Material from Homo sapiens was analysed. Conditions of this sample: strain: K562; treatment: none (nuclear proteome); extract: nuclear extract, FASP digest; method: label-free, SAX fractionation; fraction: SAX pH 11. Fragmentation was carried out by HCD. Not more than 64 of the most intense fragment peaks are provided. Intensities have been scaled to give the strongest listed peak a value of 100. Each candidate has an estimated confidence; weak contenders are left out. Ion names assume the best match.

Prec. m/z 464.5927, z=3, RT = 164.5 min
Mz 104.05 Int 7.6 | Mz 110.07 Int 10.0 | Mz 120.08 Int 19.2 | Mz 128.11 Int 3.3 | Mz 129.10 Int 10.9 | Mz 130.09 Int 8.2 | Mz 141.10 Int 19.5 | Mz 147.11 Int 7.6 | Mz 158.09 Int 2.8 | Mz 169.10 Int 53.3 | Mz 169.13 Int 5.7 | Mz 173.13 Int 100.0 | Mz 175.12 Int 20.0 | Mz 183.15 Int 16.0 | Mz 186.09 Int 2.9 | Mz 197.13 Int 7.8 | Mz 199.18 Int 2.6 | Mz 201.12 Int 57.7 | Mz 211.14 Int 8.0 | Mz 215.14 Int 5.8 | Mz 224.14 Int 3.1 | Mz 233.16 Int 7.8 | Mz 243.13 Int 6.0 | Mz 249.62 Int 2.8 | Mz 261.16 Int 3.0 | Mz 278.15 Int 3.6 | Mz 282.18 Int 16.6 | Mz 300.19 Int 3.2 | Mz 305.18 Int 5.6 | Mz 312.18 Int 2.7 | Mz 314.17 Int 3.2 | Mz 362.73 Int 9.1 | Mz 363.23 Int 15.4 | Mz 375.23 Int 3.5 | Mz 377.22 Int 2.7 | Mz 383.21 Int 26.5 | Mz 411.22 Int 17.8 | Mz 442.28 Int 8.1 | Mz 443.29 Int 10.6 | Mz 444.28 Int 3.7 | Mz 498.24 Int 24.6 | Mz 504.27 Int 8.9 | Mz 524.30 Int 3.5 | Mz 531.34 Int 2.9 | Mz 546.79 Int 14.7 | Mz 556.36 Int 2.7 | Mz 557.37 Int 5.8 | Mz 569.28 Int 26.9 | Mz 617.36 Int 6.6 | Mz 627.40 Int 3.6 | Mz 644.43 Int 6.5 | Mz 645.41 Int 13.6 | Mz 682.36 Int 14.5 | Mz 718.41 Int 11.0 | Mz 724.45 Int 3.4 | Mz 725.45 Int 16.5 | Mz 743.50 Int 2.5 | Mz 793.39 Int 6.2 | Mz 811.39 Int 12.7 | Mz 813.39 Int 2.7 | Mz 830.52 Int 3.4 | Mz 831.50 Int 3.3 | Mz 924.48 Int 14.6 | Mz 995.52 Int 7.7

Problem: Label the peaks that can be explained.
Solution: 175.12 y1 +R; 312.18 y2 +H; 383.21 y3 +A; 498.24 y4 +N[Deamidated]; 249.62 y4^2; 569.28 y5 +A; 682.36 y6 +I; 811.39 y7 +E; 924.48 y8 +L; 995.52 y9 +A; 546.79 y10^2 +P; 201.12 b2 +SI; 300.19 b3 +V; 158.09 y1-NH3; 793.39 y7-H2O; 282.18 b3-H2O; 173.13 a2; 141.10 int PA-CO; 169.10 int PA; 169.13 int VP-CO; 197.13 int VP; 215.14 int LE-CO; 243.13 int LE; 314.17 int ALE; 411.22 int PALE; 524.30 int PALEI; 110.07 imm. H

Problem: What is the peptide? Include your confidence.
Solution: {"SIVPALEIAN[Deamidated]AHR": "secure"}

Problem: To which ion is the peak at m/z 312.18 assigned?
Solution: The m/z 312.18 peak is y2, meaning the last 2 residues (HR), charge 1+.

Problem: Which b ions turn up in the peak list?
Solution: b2 and b3.

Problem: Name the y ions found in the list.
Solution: y1, y2, y3, y4, y5, y6, y7, y8, y9 and y10.